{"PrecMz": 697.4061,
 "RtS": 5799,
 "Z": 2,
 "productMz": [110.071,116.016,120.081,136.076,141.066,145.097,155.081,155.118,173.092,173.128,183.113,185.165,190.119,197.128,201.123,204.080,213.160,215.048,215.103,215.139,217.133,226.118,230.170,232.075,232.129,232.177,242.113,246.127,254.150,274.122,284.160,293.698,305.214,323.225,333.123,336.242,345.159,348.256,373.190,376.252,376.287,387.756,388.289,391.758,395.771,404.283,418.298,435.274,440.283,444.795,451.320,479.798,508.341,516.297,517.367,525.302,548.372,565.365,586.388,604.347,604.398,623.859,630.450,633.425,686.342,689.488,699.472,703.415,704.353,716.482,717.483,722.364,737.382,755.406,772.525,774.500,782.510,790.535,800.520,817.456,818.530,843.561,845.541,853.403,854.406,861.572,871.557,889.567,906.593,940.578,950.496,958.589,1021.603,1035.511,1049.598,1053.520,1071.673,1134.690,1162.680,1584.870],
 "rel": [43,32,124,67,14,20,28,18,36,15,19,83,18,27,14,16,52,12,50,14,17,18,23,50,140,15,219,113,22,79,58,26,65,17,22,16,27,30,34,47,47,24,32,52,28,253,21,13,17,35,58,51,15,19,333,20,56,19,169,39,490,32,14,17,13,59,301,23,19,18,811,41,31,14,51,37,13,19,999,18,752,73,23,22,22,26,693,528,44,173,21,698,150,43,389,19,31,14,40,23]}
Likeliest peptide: [TMTpro]-VISLTAC[Carbamidomethyl]LVN
Conf.: 0.99
PTMs: a TMTpro tag on the N-terminus and carbamidomethylation on C7; Precursor error: +0.4 ppm; Share of listed intensity explained: 71%; From protein: Thy-1 membrane glycoprotein (Thy1, P01830); Position in protein: 22-31; Species: Rattus norvegicus; Neutral mass: 1392.798 Da; Termini: one end was not made by the enzyme; Residues the ladder does not order: V9-N10
Peaks accounted for: 232.13 = y2 +VN; 404.28 = b1 +[TMTpro]-V; 517.37 = b2 +I; 604.40 = b3 +S; 717.48 = b4 +L; 818.53 = b5 +T; 889.57 = b6 +A; 1049.60 = b7 +C[Carbamidomethyl]; 1162.68 = b8 +L; 215.10 = y2-NH3; 586.39 = b3-H2O; 699.47 = b4-H2O; 800.52 = b5-H2O; 871.56 = b6-H2O; 376.29 = a1; 689.49 = a4; 790.54 = a5; 861.57 = a6; 1021.60 = a7; 1134.69 = a8; 145.10 = int TA-CO; 155.08 = int TA-H2O; 173.09 = int TA; 173.13 = int IS-CO; 183.11 = int IS-H2O; 185.17 = int LV-CO; 197.13 = int LT-H2O; 201.12 = int IS; 204.08 = int AC[Carbamidomethyl]-CO; 213.16 = int LV; 215.14 = int LT; 232.08 = int AC[Carbamidomethyl]; 246.13 = int C[Carbamidomethyl]L-CO; 274.12 = int C[Carbamidomethyl]L; 333.12 = int TAC[Carbamidomethyl]; 345.16 = int AC[Carbamidomethyl]L; 373.19 = int C[Carbamidomethyl]LV; 305.21 = intact tag

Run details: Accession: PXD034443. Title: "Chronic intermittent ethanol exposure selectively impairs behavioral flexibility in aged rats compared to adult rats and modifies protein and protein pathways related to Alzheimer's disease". The sample analysed here came from Rattus norvegicus. The sample: material: hippocampus; time: aged (70 weeks old at start); tmt mix: ethanol gavage and water gavage rats; fraction: 5. Protease used: trypsin. The mass spectrometer used for acquisition was Q Exactive HF.